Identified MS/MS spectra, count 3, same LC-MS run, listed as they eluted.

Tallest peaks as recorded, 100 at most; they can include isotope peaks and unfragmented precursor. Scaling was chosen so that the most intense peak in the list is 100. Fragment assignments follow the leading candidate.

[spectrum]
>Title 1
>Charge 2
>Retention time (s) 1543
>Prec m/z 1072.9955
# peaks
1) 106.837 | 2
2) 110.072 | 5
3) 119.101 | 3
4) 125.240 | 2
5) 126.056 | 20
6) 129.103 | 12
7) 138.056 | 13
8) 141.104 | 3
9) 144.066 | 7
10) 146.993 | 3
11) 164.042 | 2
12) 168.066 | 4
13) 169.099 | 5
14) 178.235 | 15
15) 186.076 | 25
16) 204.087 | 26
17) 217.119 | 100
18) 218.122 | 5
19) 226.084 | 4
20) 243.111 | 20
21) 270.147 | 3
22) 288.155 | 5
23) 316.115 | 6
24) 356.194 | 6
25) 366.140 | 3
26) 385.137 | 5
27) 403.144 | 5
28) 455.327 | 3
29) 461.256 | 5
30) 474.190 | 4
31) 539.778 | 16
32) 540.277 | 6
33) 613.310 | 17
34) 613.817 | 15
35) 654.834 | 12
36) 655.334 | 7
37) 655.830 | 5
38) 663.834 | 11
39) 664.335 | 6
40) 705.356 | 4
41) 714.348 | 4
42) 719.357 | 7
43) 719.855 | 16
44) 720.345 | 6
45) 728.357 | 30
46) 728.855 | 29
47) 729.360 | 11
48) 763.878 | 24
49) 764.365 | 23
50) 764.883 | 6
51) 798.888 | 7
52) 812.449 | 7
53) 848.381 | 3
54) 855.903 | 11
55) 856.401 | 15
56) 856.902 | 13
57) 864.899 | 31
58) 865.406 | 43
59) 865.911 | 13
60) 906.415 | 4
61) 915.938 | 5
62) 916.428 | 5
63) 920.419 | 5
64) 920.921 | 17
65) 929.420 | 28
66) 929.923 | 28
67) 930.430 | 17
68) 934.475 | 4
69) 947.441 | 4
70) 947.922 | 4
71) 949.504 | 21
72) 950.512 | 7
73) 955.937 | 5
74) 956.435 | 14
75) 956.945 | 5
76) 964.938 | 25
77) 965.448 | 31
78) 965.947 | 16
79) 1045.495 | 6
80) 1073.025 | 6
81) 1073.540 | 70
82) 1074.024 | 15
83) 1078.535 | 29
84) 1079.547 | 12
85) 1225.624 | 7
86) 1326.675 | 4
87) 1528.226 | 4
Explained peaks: y2 217.12, y3 288.16, b2 243.11, b3 356.19, b7 812.45, b8 949.50, b9 1078.54, b9^2+ 539.78, b10 1225.62, b10^2+ 613.31, b11 1326.68, b11^2+ 663.83, b12^2+ 728.36, b13^2+ 763.88, b15^2+ 864.90, b16^2+ 929.42, b17^2+ 964.94, y3-H2O 270.15, b2-NH3 226.08, b11-H2O^2+ 654.83, b12-H2O^2+ 719.36, b12-NH3^2+ 719.86, b14-NH3^2+ 798.89, b15-H2O^2+ 855.90, b15-NH3^2+ 856.40, b16-H2O^2+ 920.42, b16-NH3^2+ 920.92, b17-H2O^2+ 955.94, b17-NH3^2+ 956.44, internal-AP-CO 141.10, internal-AP 169.10, internal-DEA 316.12, H immonium 110.07, y2 M+1 218.12, b9^2+ M+1 540.28, b10^2+ M+1 613.82, b11-H2O^2+ M+1 655.33, b11-H2O^2+ M+2 655.83, b11^2+ M+1 664.34, b12^2+ M+1 728.86, b12^2+ M+2 729.36, b15-NH3^2+ M+1 856.90, b15^2+ M+1 865.41, b15^2+ M+2 865.91, b16^2+ M+1 929.92, b16^2+ M+2 930.43, b8 M+1 950.51, b17-NH3^2+ M+1 956.95, b17^2+ M+1 965.45, b17^2+ M+2 965.95, b9 M+1 1079.55
Possible sequences:
  NQIVRNSHEFTEASDEAPT	high
Formula: C89H137N27O35
Theoretical neutral mass: 2143.9770 Da
Intensity explained: 70%
Organism: Diaphorina citri
Precursor neutral mass: 2143.976 Da

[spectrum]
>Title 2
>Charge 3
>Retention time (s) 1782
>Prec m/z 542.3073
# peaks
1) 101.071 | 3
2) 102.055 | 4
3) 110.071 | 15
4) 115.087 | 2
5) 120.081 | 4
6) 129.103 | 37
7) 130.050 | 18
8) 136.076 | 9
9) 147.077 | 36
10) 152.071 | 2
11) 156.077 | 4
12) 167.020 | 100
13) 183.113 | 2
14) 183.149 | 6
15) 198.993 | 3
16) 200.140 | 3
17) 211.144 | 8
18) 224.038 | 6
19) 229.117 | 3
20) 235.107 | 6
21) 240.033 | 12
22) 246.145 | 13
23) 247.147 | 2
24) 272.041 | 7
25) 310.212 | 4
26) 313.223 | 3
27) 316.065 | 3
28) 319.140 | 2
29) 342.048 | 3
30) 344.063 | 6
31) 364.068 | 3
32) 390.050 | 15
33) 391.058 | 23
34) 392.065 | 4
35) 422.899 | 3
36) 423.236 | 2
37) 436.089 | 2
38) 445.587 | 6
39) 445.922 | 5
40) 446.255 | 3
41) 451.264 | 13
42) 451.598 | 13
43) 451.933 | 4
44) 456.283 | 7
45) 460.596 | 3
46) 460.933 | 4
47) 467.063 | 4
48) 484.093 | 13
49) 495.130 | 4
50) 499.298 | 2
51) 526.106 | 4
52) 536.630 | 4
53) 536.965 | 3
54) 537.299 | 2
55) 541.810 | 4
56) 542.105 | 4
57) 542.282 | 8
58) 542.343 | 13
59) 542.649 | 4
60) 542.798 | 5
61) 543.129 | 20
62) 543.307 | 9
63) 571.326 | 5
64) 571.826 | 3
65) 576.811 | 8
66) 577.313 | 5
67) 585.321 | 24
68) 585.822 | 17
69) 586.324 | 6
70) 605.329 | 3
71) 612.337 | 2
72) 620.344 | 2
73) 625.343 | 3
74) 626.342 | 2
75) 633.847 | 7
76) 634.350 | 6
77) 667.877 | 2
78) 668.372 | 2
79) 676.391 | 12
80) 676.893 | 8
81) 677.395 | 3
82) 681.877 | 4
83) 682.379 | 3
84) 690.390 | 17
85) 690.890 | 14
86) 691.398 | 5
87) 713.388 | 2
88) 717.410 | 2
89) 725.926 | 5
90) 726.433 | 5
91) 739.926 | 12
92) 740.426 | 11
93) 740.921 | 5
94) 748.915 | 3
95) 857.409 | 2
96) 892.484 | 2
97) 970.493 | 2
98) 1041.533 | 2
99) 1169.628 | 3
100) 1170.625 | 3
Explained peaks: y1 147.08, y2 246.15, y4 456.28, y8 892.48, y12^2+ 713.39, y13^2+ 748.92, b2 200.14, b3 313.22, b5 605.33, b10 1169.63, b10^2+ 585.32, b11^2+ 633.85, b12^2+ 690.39, b13^2+ 739.93, y1-NH3 130.05, y2-NH3 229.12, b2-NH3 183.11, b10-NH3^2+ 576.81, b12-NH3^2+ 681.88, parent-NH3^3+ 536.63, internal-PLV 310.21, Q immonium 101.07, E immonium 102.06, H immonium 110.07, Y immonium 136.08, y2 M+1 247.15, parent-NH3^3+ M+1 536.97, parent-NH3^3+ M+2 537.30, b10-NH3^2+ M+1 577.31, b10^2+ M+1 585.82, b10^2+ M+2 586.32, b11^2+ M+1 634.35, b12-NH3^2+ M+1 682.38, b12^2+ M+1 690.89, b12^2+ M+2 691.40, b13^2+ M+1 740.43, b13^2+ M+2 740.92, b10 M+1 1170.63
Possible sequences:
  KALYEKGELHPLVQ	high
Formula: C75H121N19O21
Theoretical neutral mass: 1623.8984 Da
Intensity explained: 38%
Organism: Diaphorina citri
Precursor neutral mass: 1623.900 Da

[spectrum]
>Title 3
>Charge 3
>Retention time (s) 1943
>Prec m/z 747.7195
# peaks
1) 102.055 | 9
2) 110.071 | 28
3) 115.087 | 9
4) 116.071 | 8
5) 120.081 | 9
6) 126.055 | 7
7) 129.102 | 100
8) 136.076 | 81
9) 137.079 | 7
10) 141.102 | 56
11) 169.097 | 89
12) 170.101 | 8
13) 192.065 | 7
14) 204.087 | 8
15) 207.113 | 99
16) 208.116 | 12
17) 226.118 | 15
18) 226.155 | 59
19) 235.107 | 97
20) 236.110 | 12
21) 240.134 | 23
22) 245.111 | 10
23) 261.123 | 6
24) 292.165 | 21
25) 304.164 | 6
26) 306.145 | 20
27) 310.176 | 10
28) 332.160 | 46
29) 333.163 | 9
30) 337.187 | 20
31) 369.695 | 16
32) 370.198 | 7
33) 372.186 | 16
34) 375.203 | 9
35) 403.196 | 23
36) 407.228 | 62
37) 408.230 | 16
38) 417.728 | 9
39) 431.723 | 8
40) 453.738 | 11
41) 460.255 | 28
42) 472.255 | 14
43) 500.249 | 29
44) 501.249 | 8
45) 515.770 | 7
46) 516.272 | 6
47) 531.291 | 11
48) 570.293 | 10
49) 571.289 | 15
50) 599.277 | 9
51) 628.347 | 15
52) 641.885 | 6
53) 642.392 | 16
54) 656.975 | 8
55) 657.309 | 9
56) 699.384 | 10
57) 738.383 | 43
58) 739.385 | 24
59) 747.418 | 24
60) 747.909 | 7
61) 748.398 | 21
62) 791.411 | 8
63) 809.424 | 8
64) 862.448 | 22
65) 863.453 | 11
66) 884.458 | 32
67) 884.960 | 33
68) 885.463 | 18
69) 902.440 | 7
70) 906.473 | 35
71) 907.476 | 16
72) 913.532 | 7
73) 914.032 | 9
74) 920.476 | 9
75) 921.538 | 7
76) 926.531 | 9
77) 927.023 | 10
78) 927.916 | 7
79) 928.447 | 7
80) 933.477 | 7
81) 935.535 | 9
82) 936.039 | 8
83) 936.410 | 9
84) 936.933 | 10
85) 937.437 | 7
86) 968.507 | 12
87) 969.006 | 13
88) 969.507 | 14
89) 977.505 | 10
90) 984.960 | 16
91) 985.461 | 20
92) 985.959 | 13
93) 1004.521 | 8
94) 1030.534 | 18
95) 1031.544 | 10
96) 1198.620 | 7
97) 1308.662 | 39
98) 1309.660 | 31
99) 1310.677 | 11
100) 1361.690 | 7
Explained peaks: y2 310.18, y3 407.23, y4 570.29, y6 738.38, y6^2+ 369.70, y7 809.42, y8 906.47, y8^2+ 453.74, y9 977.51, y12 1308.66, y16^2+ 884.46, b2 235.11, b3 332.16, b4 403.20, b6 571.29, b9 933.48, b10 1030.53, b10^2+ 515.77, y2-H2O 292.17, a2 207.11, a3 304.16, a4 375.20, internal-PA-CO 141.10, internal-PA 169.10, internal-KP 226.16, internal-PAA 240.13, internal-YP 261.12, internal-AYA 306.15, internal-PAAP 337.19, internal-PAYK 460.26, internal-PAYAP 500.25, internal-PAYKPA 628.35, Y immonium 136.08, Y immonium M+1 137.08, internal-PA M+1 170.10, a2 M+1 208.12, b2 M+1 236.11, b3 M+1 333.16, y6^2+ M+1 370.20, y3 M+1 408.23, internal-PAYAP M+1 501.25, b10^2+ M+1 516.27, y6 M+1 739.39, y16^2+ M+1 884.96, y16^2+ M+2 885.46, y8 M+1 907.48, b10 M+1 1031.54, y12 M+1 1309.66
Possible sequences:
  AYPAAPAYKPAYAPAPAYPKY	high
Formula: C111H153N23O27
Theoretical neutral mass: 2240.1306 Da
Intensity explained: 66%
Organism: Diaphorina citri
Precursor neutral mass: 2240.137 Da

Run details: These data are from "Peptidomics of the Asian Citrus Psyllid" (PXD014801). Source organism: Diaphorina citri. The workflow contained no protease digestion step. Instrument of acquisition: Orbitrap Fusion Lumos.